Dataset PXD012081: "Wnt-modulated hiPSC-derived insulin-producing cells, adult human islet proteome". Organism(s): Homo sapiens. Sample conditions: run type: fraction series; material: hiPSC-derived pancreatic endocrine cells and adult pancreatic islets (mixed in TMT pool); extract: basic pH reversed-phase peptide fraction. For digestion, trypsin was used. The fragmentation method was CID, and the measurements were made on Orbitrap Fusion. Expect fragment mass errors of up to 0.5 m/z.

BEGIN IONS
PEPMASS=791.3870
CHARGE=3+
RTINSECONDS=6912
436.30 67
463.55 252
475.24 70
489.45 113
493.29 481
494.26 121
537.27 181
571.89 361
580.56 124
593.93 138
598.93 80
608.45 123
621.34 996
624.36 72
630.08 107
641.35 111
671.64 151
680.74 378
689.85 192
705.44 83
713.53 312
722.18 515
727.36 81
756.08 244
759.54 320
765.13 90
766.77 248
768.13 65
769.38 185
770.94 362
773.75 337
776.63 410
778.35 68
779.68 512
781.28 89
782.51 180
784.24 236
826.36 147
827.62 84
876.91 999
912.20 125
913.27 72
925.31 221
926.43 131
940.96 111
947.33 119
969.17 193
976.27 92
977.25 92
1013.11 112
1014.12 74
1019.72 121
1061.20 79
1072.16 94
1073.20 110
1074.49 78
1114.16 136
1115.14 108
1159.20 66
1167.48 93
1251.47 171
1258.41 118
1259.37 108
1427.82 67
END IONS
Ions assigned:
  436.30 y3
  475.24 y4-H2O
  493.29 y4
  494.26 y4 isotope
  580.56 b9++
  621.34 y5
  630.08 b10++
  680.74 b11++
  722.18 b12-H2O++
  727.36 b5
  773.75 y13++
  784.24 y6
  826.36 b6
  876.91 b14++
  912.20 y7
  913.27 y7 isotope
  925.31 b7
  926.43 b7 isotope
  940.96 b15++
  969.17 b16++
  1019.72 b17++
Rank 1: (tmt)-NGPNDVVFSVTTQYQGTC(cam)R
How sure: 0.99
Other contenders: n/a
Theoretical neutral mass: 2371.1429 Da
Error: -1.6 ppm
Intensity explained: 46%
Bond coverage: 12 of 18
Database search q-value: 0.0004
Source protein: Phosphatidate phosphatase LPIN1 (LPIN1, Q14693)
Location: 642-660
Neutral mass: 2371.139 Da
Residues whose order the peaks leave open: N1-D5, F8-S9, C18-R19